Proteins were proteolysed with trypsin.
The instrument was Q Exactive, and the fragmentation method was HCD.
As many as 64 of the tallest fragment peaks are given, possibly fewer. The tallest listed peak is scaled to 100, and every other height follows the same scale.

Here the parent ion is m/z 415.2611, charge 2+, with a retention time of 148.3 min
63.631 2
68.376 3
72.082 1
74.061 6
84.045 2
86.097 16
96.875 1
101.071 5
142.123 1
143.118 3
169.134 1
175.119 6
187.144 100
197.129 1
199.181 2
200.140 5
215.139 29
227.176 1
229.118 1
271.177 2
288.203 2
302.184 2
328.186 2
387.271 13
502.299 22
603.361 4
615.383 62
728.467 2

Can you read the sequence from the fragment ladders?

The precursor at m/z 415.2611, charge 2+, has a neutral mass of 828.508 Da.

With water plus a proton (19.018) as the starting point, the y ladder from the C-terminus reads:
y1 175.119: +156.101 = R
y2 288.203: +113.084 = L/I
y3 387.271: +99.068 = V
y4 502.299: +115.028 = D
y5 615.383: +113.084 = L/I
y6 728.467: +113.084 = L/I
Delta mass, final y ion to intact peptide (MH+): 101.05 = T

Match = TLLDVIR, mass (calc.) = 828.507 Da. These steps cannot tell L from I.

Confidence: 99%
Annotated peaks:
187.144 → a2
615.383 → y5
215.139 → b2
502.299 → y4
86.097 → L/I immonium
387.271 → y3
175.119 → y1
74.061 → a1
199.181 → int. LL-28
728.467 → y6
271.177 → y2-17
288.203 → y2
328.186 → int. LDV
72.082 → V immonium
229.118 → int. LD
227.176 → int. LL
197.129 → b2-18